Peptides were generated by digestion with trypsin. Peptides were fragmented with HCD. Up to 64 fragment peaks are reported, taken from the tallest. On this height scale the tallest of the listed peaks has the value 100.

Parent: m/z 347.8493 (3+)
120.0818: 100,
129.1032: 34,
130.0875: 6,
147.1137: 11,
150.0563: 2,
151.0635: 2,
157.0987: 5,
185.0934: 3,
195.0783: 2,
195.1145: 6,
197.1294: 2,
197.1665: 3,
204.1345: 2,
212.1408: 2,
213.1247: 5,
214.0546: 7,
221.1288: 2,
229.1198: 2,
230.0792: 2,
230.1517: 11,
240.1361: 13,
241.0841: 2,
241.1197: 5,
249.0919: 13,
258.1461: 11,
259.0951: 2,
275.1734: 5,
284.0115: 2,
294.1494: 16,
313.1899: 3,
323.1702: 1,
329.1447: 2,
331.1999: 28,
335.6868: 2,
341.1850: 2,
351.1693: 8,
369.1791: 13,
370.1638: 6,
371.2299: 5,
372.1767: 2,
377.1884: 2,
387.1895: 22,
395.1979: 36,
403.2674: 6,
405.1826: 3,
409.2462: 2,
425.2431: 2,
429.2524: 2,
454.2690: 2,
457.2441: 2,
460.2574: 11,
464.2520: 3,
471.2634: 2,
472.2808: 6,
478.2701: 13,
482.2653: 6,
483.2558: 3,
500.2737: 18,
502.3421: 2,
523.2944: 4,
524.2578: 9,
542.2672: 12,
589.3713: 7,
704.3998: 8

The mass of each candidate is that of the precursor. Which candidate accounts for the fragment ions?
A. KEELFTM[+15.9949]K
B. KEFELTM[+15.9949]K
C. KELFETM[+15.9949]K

Answer: A
Counting the matched b and y ions gives 7 for A, 4 for B and 5 for C.

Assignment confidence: firm
Ion assignments: 120.0818 -> F immonium; 395.1979 -> y3; 129.1032 -> y1-H2O; 331.1999 -> y3-CH4SO; 387.1895 -> b3; 500.2737 -> b4; 294.1494 -> y2; 478.2701 -> y4-CH4SO; 249.0919 -> internal TM[+15.9949]; 369.1791 -> b3-H2O; 240.1361 -> b2-H2O; 542.2672 -> y4; 258.1461 -> b2; 147.1137 -> y1; 230.1517 -> a2; 524.2578 -> y4-H2O; 370.1638 -> b3-NH3; 130.0875 -> y1-NH3; 482.2653 -> b4-H2O; 472.2808 -> a4; 241.1197 -> b2-NH3; 185.0934 -> b3-H2O++; 259.0951 -> internal EE; 377.1884 -> y3-H2O; 241.0841 -> internal EE-H2O; 372.1767 -> internal EEL